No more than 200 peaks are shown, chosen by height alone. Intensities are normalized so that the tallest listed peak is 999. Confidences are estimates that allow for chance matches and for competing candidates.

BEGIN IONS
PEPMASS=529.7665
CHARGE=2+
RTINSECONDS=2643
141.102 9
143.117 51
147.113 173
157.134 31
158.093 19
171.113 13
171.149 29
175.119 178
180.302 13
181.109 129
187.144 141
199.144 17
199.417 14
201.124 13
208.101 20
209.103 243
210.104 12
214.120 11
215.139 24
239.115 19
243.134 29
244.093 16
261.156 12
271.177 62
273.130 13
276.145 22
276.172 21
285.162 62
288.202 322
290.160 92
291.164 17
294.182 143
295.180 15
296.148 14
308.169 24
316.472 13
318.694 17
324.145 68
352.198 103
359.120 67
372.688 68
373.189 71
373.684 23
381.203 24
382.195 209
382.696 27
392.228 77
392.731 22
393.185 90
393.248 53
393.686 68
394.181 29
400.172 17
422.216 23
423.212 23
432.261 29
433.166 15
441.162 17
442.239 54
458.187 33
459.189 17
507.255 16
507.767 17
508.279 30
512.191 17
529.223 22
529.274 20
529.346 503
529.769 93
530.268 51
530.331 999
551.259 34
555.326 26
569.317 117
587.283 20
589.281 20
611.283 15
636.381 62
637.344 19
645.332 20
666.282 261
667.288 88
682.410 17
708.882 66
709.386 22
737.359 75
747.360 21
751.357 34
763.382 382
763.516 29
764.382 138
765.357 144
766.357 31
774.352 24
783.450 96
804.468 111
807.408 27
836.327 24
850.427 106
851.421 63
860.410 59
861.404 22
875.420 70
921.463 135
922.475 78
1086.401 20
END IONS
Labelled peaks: 147.113 is y1 +K, 294.182 is y2 +F, 393.248 is y3 +V, 508.279 is y4 +D, 751.357 is y6 +NE, 850.427 is y7 +V, 921.463 is y8 +A, 209.103 is b2 +HA, 308.169 is b3 +V, 422.216 is b4 +N, 551.259 is b5 +E, 666.282 is b6 +D, 765.357 is b7 +V, 276.172 is y2-H2O, 290.160 is b3-H2O, 181.109 is a2, 737.359 is a7, 529.769 is prec++, 359.120 is int NED, 458.187 is int VNED, 210.104 is b2 isotope, 291.164 is b3-H2O isotope, 459.189 is int VNED isotope, 530.268 is prec++ isotope, 667.288 is b6 isotope, 766.357 is b7 isotope
Possible peptides: {"HAVNEDVFK": "99%"}
Mods: none | Molecular formula: C47H71N13O15 | Intensity explained: 28% | Bond coverage: 8 of 8 | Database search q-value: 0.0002 | Source protein: Scaffold attachment factor B2 (Safb2, A0A8I6AJV7) | Organism: Rattus norvegicus | Stretches of unproven order: none

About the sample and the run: This one is from Rattus norvegicus. The study asks how the activated GLP-1 receptor in pancreatic beta cells links to mitochondrial remodelling. Anti-FLAG co-immunoprecipitates from rat INS-1 832/3 cells stably expressing SNAP/FLAG-tagged human GLP-1R were analysed by label-free LC-MS/MS to define receptor interactors under vehicle versus brief agonist stimulation. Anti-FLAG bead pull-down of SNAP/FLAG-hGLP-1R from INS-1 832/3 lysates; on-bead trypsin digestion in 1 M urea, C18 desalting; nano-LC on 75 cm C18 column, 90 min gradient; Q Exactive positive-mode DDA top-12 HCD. Peptides were generated by digestion with trypsin. The mass spectrometer used was Q Exactive, with HCD as the fragmentation method.